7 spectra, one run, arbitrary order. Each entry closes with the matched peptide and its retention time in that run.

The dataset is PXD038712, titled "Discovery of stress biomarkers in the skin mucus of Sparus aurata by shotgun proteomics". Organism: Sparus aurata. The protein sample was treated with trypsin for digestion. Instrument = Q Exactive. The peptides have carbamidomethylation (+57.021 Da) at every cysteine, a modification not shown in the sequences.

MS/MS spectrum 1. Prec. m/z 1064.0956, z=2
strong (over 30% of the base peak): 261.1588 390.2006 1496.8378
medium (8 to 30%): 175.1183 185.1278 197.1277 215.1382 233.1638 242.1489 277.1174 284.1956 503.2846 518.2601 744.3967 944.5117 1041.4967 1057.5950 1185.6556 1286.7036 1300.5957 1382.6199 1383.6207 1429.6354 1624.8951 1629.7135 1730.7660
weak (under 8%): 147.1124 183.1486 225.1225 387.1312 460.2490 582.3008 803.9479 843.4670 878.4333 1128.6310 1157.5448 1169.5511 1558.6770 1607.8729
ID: LFEIQPITGAITVNAVGLDR
How sure: 99%
Explained peaks: y(15) at 1496.8378, b(3) at 390.2006, b(2) at 261.1588, y(13) at 1286.7036, y(12) at 1185.6556, a(2) at 233.1638, y(9) at 944.5117, AI internal at 185.1278, y(1) at 175.1183, y(10) at 1057.5950, IT-H2O internal at 197.1277, FE internal at 277.1174, IQ internal at 242.1489, y(16) at 1624.8951, b(4) at 503.2846, FEIQ internal at 518.2601, IT internal at 215.1382, y(7) at 744.3967, y(4) at 460.2490, y(16)-NH3 at 1607.8729, y(16)-H2O²⁺ at 803.9479, y(11) at 1128.6310, y(8) at 843.4670
Elution time: 144.3 minutes

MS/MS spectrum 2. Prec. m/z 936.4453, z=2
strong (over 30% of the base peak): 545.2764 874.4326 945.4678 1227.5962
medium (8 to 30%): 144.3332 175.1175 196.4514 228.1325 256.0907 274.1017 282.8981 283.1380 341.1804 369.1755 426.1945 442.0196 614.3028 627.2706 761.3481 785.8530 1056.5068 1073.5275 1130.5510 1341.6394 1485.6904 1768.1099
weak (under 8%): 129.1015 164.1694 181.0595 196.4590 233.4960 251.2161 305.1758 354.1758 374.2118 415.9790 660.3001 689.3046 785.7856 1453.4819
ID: ESGLGSNPGQALTDGNAGAR
How sure: 99%
Explained peaks: y(13) at 1227.5962, y(10) at 945.4678, y(6) at 545.2764, y(9) at 874.4326, y(13)²⁺ at 614.3028, y(8) at 761.3481, y(12) at 1130.5510, y(1) at 175.1175, y(14) at 1341.6394, PGQ internal at 283.1380, b(5)-H2O at 426.1945, y(16) at 1485.6904, b(3)-H2O at 256.0907, b(7)-H2O at 627.2706, y(11) at 1073.5275, b(3) at 274.1017, y(11)-NH3 at 1056.5068, GLG internal at 228.1325, b(4)-H2O at 369.1755, y(7) at 660.3001, y(4) at 374.2118, PGQA internal at 354.1758
Elution time: 57.8 minutes

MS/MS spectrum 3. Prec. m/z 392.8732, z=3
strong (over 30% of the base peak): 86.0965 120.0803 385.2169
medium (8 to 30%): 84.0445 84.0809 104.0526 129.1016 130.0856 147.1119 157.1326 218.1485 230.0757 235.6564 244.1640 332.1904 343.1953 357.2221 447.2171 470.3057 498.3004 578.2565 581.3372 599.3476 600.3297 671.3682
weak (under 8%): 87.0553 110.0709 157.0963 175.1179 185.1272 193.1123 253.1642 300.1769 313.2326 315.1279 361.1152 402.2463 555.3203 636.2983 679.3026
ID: IRDITMDNAK
How sure: 99%
Explained peaks: immonium L/I at 86.0965, b(3) at 385.2169, y(4) at 447.2171, y(5) at 578.2565, immonium M at 104.0526, b(4) at 498.3004, y(1)-H2O at 129.1016, immonium K-NH3 at 84.0809, y(1) at 147.1119, y(3) at 332.1904, a(3) at 357.2221, y(2) at 218.1485, a(4) at 470.3057, b(5) at 599.3476, b(5)-H2O at 581.3372, y(1)-NH3 at 130.0856, DN internal at 230.0757, b(2)-NH3 at 253.1642, MDN internal at 361.1152, b(3)²⁺ at 193.1123, immonium N at 87.0553, y(6) at 679.3026, b(5)²⁺ at 300.1769
Elution time: 28.1 minutes

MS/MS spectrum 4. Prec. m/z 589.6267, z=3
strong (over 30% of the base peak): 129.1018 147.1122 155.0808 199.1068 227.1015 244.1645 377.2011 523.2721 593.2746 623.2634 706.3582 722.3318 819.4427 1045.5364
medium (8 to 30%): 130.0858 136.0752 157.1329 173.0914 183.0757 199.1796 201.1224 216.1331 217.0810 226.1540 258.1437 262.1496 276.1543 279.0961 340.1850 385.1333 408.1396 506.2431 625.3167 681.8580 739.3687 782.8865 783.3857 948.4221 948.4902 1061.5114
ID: SKYDEVPELLSETEK
How sure: 99%
Explained peaks: y(5) at 593.2746, y(6) at 706.3582, PE internal at 227.1015, y(1)-H2O at 129.1018, y(7) at 819.4427, b(6) at 722.3318, y(1) at 147.1122, b(2)-NH3 at 199.1068, y(9)²⁺ at 523.2721, b(5) at 623.2634, y(9) at 1045.5364, y(3) at 377.2011, PEL internal at 340.1850, y(8) at 948.4902, y(1)-NH3 at 130.0858, immonium Y at 136.0752, YDE internal at 408.1396, LS internal at 201.1224, b(8) at 948.4221, y(4) at 506.2431, y(2)-H2O at 258.1437, y(2) at 276.1543, b(2) at 216.1331, YD internal at 279.0961, SE internal at 217.0810, b(9) at 1061.5114
Elution time: 93.7 minutes

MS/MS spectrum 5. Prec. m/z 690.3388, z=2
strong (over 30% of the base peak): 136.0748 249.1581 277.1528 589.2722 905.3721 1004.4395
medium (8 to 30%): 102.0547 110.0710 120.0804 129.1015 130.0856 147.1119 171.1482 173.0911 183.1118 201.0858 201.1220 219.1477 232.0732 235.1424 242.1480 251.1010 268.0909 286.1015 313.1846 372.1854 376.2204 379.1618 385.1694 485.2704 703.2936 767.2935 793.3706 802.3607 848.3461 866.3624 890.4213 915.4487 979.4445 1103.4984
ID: LYVVGGSDPCGQK
How sure: 90%
Explained peaks: b(2) at 277.1528, a(2) at 249.1581, y(9) at 905.3721, y(5) at 589.2722, immonium Y at 136.0748, y(10) at 1004.4395, y(1)-H2O at 129.1015, b(3) at 376.2204, y(1) at 147.1119, VVGG internal at 313.1846, y(1)-NH3 at 130.0856, y(11) at 1103.4984, y(8) at 848.3461
Elution time: 46.8 minutes

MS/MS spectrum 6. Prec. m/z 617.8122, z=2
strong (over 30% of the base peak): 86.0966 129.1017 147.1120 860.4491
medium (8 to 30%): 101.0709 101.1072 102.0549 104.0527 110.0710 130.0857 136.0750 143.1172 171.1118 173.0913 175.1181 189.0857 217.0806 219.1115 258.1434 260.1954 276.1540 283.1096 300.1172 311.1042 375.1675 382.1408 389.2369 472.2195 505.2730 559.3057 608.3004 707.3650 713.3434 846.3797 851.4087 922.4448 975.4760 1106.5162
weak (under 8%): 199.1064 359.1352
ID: KMDPTCIIEK
How sure: 99%
Explained peaks: y(1)-H2O at 129.1017, immonium L/I at 86.0966, y(7) at 860.4491, y(1) at 147.1120, b(3) at 375.1675, y(1)-NH3 at 130.0857, y(8) at 975.4760, y(2)-H2O at 258.1434, y(2) at 276.1540, immonium M at 104.0527, y(9) at 1106.5162, b(7) at 846.3797, a(1) at 101.1072, immonium E at 102.0549, b(4) at 472.2195, PT-CO internal at 171.1118, y(3) at 389.2369, PT internal at 199.1064, PTC internal at 359.1352
Probably co-isolated: M(ox)YAYEPSDIK, charge 2, m/z 616.78; its peaks: y(2) at 260.1954, b(2) at 311.1042, b(3) at 382.1408, y(5) at 559.3057, y(7) at 851.4087, y(8) at 922.4448
Elution time: 50.1 minutes

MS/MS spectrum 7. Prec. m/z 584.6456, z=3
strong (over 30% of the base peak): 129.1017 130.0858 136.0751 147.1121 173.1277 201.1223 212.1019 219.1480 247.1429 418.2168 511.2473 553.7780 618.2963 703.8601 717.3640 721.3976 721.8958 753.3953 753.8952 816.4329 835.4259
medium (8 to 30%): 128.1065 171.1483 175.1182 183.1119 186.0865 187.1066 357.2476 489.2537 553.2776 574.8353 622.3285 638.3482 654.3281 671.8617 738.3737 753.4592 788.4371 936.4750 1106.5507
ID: RGFQEVVTPNIYNSK
How sure: 90%
Explained peaks: b(5) at 618.2963, y(1)-H2O at 129.1017, y(1) at 147.1121, b(6) at 717.3640, y(7) at 835.4259, immonium Y at 136.0751, y(1)-NH3 at 130.0858, y(7)²⁺ at 418.2168, y(4) at 511.2473, b(7) at 816.4329, a(7) at 788.4371, y(8) at 936.4750, b(4) at 489.2537, y(6) at 738.3737
Elution time: 77.2 minutes